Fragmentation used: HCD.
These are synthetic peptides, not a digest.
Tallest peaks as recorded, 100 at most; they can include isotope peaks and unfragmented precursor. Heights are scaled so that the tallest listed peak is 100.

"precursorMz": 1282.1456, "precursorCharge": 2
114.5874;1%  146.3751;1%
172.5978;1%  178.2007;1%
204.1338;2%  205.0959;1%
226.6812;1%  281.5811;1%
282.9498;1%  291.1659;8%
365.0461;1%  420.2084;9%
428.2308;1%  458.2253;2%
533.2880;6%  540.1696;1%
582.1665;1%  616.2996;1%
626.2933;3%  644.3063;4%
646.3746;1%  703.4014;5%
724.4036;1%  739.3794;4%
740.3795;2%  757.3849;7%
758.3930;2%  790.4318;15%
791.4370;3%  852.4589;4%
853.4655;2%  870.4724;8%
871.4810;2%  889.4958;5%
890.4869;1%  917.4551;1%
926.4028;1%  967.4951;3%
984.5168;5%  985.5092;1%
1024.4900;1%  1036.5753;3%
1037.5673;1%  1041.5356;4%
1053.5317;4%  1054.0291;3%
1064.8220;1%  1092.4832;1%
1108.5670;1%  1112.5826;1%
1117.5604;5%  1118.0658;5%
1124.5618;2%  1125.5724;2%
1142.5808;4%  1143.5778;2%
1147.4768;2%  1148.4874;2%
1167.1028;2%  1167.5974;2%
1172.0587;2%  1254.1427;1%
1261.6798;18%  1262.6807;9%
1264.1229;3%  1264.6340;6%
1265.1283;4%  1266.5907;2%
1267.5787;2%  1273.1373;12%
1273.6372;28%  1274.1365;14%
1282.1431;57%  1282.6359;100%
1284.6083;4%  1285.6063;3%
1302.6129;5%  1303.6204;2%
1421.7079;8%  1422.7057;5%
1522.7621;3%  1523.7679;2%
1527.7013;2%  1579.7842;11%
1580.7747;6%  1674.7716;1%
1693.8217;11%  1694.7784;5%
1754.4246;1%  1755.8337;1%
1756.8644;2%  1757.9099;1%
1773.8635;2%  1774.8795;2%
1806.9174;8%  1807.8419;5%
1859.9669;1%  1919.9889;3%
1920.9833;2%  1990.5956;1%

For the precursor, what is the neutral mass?
Result 2562.277 Da; calc: (m/z − 1.00728) × 2.

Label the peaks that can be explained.
204.1338 y2 +GK
291.1659 y3 +S
420.2084 y4 +E
533.2880 y5 +L
646.3746 y6 +L
703.4014 y7 +G
790.4318 y8 +S
889.4958 y9 +V
1036.5753 y10 +F
1261.6798 y12 +PQ
1421.7079 y13 +C[+57.0215]
1522.7621 y14 +T
1579.7842 y15 +G
1693.8217 y16 +N
1806.9174 y17 +L
1919.9889 y18 +L
1053.5317 y19++ +W
1117.5604 y20++ +Q
1167.1028 y21++ +V
458.2253 b4
644.3063 b5 +W
757.3849 b6 +L
870.4724 b7 +L
984.5168 b8 +N
1041.5356 b9 +G
1142.5808 b10 +T
1302.6129 b11 +C[+57.0215]
1674.7716 b14 +PQF
1773.8635 b15 +V
1108.5670 y20-H2O++
626.2933 b5-H2O
739.3794 b6-H2O
852.4589 b7-H2O
967.4951 b8-NH3
1124.5618 b10-H2O
1284.6083 b11-H2O
1755.8337 b15-H2O
1273.1373 p-H2O++
1273.6372 p-NH3++
1282.1431 p++
428.2308 int(QWL)
740.3795 b6-H2O isotope
758.3930 b6 isotope
791.4370 y8 isotope
853.4655 b7-H2O isotope
871.4810 b7 isotope
1054.0291 y19++ isotope
1118.0658 y20++ isotope
1125.5724 b10-H2O isotope
1143.5778 b10 isotope
1167.5974 y21++ isotope
1262.6807 y12 isotope
1274.1365 p-NH3++ isotope
1282.6359 p++ isotope
1285.6063 b11-H2O isotope
1303.6204 b11 isotope
1422.7057 y13 isotope
1523.7679 y14 isotope
1580.7747 y15 isotope
1774.8795 b15 isotope
1920.9833 y18 isotope

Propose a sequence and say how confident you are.
ETVQWLLNGTC[+57.0215]PQFVSGLLESGK (99%)

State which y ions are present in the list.
y2, y3, y4, y5, y6, y7, y8, y9, y10, y12, y13, y14, y15, y16, y17, y18, y19, y20 and y21.

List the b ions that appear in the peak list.
b4, b5, b6, b7, b8, b9, b10, b11, b14 and b15.

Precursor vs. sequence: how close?
The error is -0.8 ppm relative to the theoretical m/z of 1282.1467.

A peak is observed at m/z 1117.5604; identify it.
Assignment for m/z 1117.5604: y20++, i.e. the last 20 residues (QWLLNGTCPQFVSGLLESGK), charge 2+.